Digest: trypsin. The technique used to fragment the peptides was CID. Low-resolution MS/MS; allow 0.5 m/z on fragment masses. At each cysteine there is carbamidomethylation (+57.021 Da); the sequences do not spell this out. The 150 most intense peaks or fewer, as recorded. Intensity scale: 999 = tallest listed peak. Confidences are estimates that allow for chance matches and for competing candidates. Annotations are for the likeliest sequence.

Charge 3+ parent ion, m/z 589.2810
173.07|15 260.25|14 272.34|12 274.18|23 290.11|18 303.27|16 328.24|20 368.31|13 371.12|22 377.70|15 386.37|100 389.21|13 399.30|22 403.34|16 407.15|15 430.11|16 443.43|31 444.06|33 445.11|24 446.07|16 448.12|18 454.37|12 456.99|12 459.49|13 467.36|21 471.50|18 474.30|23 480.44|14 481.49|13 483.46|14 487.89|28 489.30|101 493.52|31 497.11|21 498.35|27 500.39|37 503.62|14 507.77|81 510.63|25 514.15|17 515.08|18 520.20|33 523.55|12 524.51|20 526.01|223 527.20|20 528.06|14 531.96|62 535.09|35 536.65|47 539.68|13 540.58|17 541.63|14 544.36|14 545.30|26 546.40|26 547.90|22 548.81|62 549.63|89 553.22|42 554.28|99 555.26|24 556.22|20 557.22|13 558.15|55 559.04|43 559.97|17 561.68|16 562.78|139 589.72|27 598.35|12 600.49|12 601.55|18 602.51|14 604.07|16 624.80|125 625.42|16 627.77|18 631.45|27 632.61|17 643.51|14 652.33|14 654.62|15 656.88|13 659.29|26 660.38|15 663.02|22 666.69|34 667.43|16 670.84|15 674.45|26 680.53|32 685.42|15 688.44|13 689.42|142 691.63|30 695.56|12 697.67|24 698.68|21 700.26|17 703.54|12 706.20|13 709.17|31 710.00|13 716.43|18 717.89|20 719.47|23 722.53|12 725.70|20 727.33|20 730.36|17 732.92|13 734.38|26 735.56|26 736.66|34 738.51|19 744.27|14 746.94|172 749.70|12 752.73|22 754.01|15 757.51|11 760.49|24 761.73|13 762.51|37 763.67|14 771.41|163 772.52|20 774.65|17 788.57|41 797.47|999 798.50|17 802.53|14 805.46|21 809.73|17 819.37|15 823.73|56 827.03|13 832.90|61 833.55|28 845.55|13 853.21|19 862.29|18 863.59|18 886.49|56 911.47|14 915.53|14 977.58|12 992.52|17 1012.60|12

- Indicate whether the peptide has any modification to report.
  Reportable modification: yes; formylation on S11.

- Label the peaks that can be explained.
  y14(2+) = 797.47 | y14-H2O(3+) = 526.01 | y13(2+) = 746.94 | y7 = 771.41 | y12(2+) = 689.42 | y11(2+) = 624.80 | b9-H2O(2+) = 489.30 | y7(2+) = 386.37 | y9(2+) = 507.77 | y15(2+) = 832.90 | y8 = 886.49 | y6 = 674.45 | b3 = 274.18 | b4-H2O = 371.12 | y7 iso1 = 772.52

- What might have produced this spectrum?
  TATDEAYKDPS[Formyl]NLQGK
Conf.: good

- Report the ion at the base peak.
  m/z 797.47 is due to y14(2+), that is, the last 14 residues (TDEAYKDPSNLQGK), charge 2+.

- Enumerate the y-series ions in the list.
  y6, y7, y8, y9, y11, y12, y13, y14 and y15.

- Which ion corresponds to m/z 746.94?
  The ion y13(2+) gives the peak at m/z 746.94; it corresponds to the last 13 residues (DEAYKDPSNLQGK), charge 2+.

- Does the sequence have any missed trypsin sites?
  missed=1; after K8.